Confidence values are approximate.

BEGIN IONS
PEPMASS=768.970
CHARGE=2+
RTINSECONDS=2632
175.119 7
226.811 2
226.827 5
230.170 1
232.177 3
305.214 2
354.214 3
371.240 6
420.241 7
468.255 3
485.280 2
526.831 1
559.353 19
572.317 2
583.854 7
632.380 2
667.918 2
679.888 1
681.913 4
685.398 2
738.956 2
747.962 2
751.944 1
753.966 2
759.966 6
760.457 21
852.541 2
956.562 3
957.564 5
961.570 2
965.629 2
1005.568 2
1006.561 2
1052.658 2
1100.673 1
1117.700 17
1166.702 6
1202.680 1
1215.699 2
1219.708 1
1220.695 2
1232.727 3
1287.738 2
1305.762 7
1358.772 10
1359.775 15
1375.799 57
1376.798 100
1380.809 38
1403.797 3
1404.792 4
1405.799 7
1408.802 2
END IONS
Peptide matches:
#1 (+304.21)-DK(+304.21)LSNPVR - 99%
PTMs: a TMTpro tag on the N-terminus and a TMTpro tag on K2
Elemental formula: C55[13C]14H119N15[15N]4O19
Intensity explained: 30%
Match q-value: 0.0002
Observed mass: 1535.925 Da
Fragment matches: 760.457 is parent-17^2+, 559.353 is y7^2+, 1117.700 is y7, 583.854 is b5^2+, 175.119 is y1, 420.241 is b1, 371.240 is y3, 759.966 is parent-18^2+, 1166.702 is b5, 681.913 is b7^2+, 468.255 is y4-17, 354.214 is y3-17, 485.280 is y4, 572.317 is y5, 632.380 is b6^2+, 685.398 is y6, 852.541 is b2, 305.214 is cleaved tag, 1052.658 is b4, 965.629 is b3, 526.831 is b4^2+, 1100.673 is y7-17

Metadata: Digestion of the proteins employed trypsin. The instrument was Orbitrap Fusion Lumos.